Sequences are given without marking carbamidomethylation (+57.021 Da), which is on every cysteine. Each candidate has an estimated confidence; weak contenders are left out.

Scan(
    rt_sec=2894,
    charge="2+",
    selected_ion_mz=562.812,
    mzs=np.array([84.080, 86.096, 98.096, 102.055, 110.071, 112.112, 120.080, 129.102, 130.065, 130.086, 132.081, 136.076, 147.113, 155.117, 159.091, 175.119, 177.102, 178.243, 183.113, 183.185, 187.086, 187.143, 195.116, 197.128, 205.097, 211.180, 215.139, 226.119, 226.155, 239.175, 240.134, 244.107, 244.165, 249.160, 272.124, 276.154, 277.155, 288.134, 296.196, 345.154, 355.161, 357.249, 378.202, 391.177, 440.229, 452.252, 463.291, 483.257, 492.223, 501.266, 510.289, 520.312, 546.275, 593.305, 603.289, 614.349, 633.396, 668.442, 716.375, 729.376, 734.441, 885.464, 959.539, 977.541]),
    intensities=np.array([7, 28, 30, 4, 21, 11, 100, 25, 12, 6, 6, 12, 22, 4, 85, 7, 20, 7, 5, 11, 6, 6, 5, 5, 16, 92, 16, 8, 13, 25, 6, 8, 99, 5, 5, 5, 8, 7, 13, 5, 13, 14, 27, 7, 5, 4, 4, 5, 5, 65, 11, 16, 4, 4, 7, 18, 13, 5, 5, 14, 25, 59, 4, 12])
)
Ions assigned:
  84.080 Imm-K-NH3
  86.096 Imm-L/I
  120.080 Imm-F
  129.102 y1-H2O
  130.086 y1-NH3
  136.076 Imm-Y
  147.113 y1
  159.091 Imm-W
  177.102 a2
  187.086 b2-H2O
  187.143 internal-TI-CO
  197.128 internal-TI-H2O
  205.097 b2
  215.139 internal-TI
  226.155 y2-H2O
  244.107 internal-GW
  244.165 y2
  249.160 internal-IY-CO
  277.155 internal-IY
  288.134 internal-WT
  345.154 internal-GWT
  357.249 y3
  378.202 internal-TIY
  391.177 b3
  452.252 y7-NH3^2
  492.223 b4
  520.312 y4
  633.396 y5
  734.441 y6
  959.539 y8-H2O
  977.541 y8
Interpretation: FGWTIYIPK
ID confidence: confident
Other candidates: none found
Mods: none | Chemical formula: C58H81N11O12 | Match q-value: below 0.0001 | Observed mass: 1123.609 Da | Order not fixed by the main ion series: none

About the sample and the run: The sample analysed here came from Prevotella intermedia ATCC 25611 = DSM 20706. The sample: strain: ATCC 25611; medium: brain-heart infusion and tryptic soy broth with hemin, vitamin K and cysteine; time: 24 h growth. The proteins underwent trypsin digestion. Spectra from Orbitrap Fusion Lumos.